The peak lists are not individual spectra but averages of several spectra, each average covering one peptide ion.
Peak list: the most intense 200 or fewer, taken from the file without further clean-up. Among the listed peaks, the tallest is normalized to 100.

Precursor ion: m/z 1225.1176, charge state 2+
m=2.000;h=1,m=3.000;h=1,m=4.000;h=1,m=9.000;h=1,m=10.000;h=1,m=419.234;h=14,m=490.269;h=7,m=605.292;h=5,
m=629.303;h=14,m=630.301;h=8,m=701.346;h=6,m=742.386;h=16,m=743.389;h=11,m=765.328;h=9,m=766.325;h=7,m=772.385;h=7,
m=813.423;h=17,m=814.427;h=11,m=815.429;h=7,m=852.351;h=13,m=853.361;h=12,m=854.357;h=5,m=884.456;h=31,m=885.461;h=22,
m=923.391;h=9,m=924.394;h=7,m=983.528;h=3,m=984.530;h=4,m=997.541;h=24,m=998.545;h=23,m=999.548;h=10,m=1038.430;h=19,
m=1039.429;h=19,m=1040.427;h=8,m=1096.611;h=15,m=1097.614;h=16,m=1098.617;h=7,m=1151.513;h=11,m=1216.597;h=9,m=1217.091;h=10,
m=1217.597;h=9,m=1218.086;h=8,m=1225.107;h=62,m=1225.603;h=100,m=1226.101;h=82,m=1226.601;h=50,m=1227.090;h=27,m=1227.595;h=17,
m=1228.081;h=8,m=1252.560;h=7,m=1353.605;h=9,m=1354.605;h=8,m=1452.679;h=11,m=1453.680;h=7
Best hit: LLASEDIAAIVTTLN[Deamidated]ASC[Carbamidomethyl]DAPFR (high)
Elemental formula: C106H173N27O37S
Calculated mass: 2448.2206 Da
Intensity explained: 91%
Source protein: DIMBOA UDP-glucosyltransferase BX9 (BX9, B4G072)
Species: Zea mays
Residues whose order the peaks leave open: L1-D6, P21-R23
Fragment ions:
| m/z | ion |
|---|---|
| 419.234 | y3+ |
| 490.269 | y4+ |
| 605.292 | y5+ |
| 629.303 | b6+ |
| 630.301 | b6+ iso1 |
| 742.386 | b7+ |
| 743.389 | b7+ iso1 |
| 765.328 | y6+ |
| 766.325 | y6+ iso1 |
| 813.423 | b8+ |
| 814.427 | b8+ iso1 |
| 815.429 | b8+ iso2 |
| 852.351 | y7+ |
| 853.361 | y7+ iso1 |
| 854.357 | y7+ iso2 |
| 884.456 | b9+ |
| 885.461 | b9+ iso1 |
| 923.391 | y8+ |
| 924.394 | y8+ iso1 |
| 997.541 | b10+ |
| 998.545 | b10+ iso1 |
| 999.548 | b10+ iso2 |
| 1038.430 | y9+ |
| 1039.429 | y9+ iso1 |
| 1040.427 | y9+ iso2 |
| 1096.611 | b11+ |
| 1097.614 | b11+ iso1 |
| 1098.617 | b11+ iso2 |
| 1151.513 | y10+ |
| 1216.597 | prec-NH3++ |
| 1217.091 | prec-NH3++ iso1 |
| 1217.597 | prec-NH3++ iso2 |
| 1218.086 | prec-NH3++ iso3 |
| 1225.107 | prec++ |
| 1225.603 | prec++ iso1 |
| 1226.101 | prec++ iso2 |
| 1226.601 | prec++ iso3 |
| 1252.560 | y11+ |
| 1353.605 | y12+ |
| 1354.605 | y12+ iso1 |
| 1452.679 | y13+ |
| 1453.680 | y13+ iso1 |

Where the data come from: The sample derives from Zea mays. The experiment used CID for fragmentation.